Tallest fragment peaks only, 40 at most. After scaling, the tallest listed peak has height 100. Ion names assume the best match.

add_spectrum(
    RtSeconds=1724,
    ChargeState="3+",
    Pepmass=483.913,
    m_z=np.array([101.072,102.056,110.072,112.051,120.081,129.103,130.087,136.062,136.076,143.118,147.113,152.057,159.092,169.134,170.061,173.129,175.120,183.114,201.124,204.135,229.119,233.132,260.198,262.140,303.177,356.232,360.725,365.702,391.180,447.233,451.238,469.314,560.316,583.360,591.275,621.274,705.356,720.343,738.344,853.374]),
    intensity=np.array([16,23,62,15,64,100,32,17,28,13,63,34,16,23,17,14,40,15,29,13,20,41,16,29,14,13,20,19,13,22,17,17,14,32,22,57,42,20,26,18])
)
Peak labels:
  102.056 immonium E
  129.103 y1-H2O
  130.087 y1-NH3
  147.113 y1
  262.140 y2
  356.232 b4
  365.702 b7 2+
  391.180 y3
  469.314 b5
  583.360 b6
  621.274 y5
  720.343 y6
Peptide: KGVAINM(+15.99)VTEEDK
Estimated confidence: very high, 99%
Monoisotopic mass: 1448.7181 Da
Share of listed intensity explained: 38%
Backbone bonds with an ion: 8 of 12
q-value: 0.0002
Species: Homo sapiens
Stretches of unproven order: K1-A4, T9-E10

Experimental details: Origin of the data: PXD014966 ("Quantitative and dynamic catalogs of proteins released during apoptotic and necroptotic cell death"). Sample organism: Homo sapiens. Sample conditions: time: 1 h; method: label-free. Protease used: trypsin. How were the ions fragmented? By HCD.